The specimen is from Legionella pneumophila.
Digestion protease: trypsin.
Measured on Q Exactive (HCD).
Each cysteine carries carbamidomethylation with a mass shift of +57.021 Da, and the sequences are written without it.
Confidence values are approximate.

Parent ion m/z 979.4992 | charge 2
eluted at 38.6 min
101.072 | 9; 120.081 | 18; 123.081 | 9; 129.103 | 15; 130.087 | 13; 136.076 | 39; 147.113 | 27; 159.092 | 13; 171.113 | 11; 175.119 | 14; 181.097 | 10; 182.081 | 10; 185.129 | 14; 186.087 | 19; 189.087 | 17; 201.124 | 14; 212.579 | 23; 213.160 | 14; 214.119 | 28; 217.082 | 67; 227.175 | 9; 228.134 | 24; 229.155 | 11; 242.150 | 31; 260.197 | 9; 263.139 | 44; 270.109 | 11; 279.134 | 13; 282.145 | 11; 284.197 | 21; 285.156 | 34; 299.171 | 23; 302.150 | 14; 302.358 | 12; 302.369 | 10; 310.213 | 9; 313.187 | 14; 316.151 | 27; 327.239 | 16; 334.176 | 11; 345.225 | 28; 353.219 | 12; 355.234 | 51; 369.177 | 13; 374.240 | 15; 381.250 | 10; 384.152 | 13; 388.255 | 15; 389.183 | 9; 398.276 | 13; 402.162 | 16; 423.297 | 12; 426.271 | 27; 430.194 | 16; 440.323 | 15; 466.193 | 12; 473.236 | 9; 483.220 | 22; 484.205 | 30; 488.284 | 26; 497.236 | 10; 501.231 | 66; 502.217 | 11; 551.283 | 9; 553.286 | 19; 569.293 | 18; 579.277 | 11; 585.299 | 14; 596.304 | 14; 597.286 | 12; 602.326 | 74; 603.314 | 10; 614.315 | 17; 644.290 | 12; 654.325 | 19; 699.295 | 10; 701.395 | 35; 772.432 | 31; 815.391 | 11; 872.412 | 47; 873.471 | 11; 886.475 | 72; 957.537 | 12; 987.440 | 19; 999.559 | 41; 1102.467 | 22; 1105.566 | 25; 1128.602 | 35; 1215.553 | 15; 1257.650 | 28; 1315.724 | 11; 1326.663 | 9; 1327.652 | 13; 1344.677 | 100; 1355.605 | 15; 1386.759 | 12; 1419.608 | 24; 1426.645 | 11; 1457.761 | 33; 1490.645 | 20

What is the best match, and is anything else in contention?
SEVNALSEQ[+0.9840]INAVNNNIK (very high)

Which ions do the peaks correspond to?
1344.677 [y12]; 602.326 [y5]; 886.475 [y8]; 217.082 [b2]; 501.231 [b5]; 999.559 [y9]; 701.395 [y6]; 1128.602 [y10]; 285.156 [VNA internal]; 1457.761 [y13]; 772.432 [y7]; 484.205 [b5-17]; 214.119 [VN internal]; 1257.650 [y11]; 147.113 [y1]; 316.151 [b3]; 488.284 [y4]; 228.134 [IN internal]; 299.171 [NAL internal]; 483.220 [b5-18]; 186.087 [NA internal]; 614.315 [b6]; 189.087 [a2]; 430.194 [b4]; 374.240 [y3]; 129.103 [y1-18]; 201.124 [LS internal]; 596.304 [b6-18]; 585.299 [y5-17]; 185.129 [AL internal]; 1327.652 [y12-17]; 130.087 [y1-17]; 597.286 [b6-17]; 171.113 [AV internal]; 260.197 [y2]; 473.236 [a5]; 1326.663 [y12-18]

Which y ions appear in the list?
y1, y2, y3, y4, y5, y6, y7, y8, y9, y10, y11, y12 and y13.

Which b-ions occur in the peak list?
b2, b3, b4, b5 and b6.

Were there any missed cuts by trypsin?
It has none.